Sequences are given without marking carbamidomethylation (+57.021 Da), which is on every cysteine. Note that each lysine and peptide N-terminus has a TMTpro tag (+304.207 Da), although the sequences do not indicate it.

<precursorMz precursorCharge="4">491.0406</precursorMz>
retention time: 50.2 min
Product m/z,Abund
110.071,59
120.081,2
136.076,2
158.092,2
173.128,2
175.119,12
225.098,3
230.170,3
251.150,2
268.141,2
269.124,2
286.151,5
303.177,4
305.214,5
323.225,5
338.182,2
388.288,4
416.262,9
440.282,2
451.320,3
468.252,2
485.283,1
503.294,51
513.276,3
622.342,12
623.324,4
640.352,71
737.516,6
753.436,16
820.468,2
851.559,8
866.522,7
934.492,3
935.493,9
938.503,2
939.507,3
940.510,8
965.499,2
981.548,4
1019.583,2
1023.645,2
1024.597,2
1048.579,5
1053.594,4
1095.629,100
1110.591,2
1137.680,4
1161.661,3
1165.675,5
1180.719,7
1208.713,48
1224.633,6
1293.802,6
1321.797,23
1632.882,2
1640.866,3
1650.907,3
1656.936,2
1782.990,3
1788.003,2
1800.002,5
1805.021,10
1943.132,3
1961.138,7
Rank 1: KNEDLLHSIQR (99%)
Elemental formula: C73[13C]14H147N21[15N]4O25 | Theoretical neutral mass: 1960.1351 Da | Precursor mass error: -0.9 ppm | Cleavages seen: 10 of 10 | Protein: Janus kinase and microtubule-interacting protein 1 (Jakmip1, Q3SWS9) | Taxon: Rattus norvegicus | Order not fixed by the main ion series: none
Interpreted peaks:
110.07  imm. H
158.09  y1-NH3
175.12  y1
225.10  int(HS)
251.15  int(LH)
286.15  y2-NH3
303.18  y2
305.21  whole tag
338.18  int(LHS)
416.26  y3
485.28  y4-H2O
503.29  y4
622.34  y5-H2O
623.32  y5-NH3
640.35  y5
737.52  b1
753.44  y6
851.56  b2
866.52  y7
981.55  y8
1095.63  b4
1110.59  y9
1180.72  a5
1208.71  b5
1224.63  y10
1293.80  a6
1321.80  b6
1961.14  precursor

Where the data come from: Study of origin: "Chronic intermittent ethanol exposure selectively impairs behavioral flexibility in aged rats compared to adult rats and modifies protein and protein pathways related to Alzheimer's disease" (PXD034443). Sample species: Rattus norvegicus. Conditions of this sample: material: hippocampus; time: young adult (8 weeks old at start); tmt mix: ethanol gavage and water gavage rats; fraction: 6. Proteolysis was carried out with trypsin. The instrument was Q Exactive HF.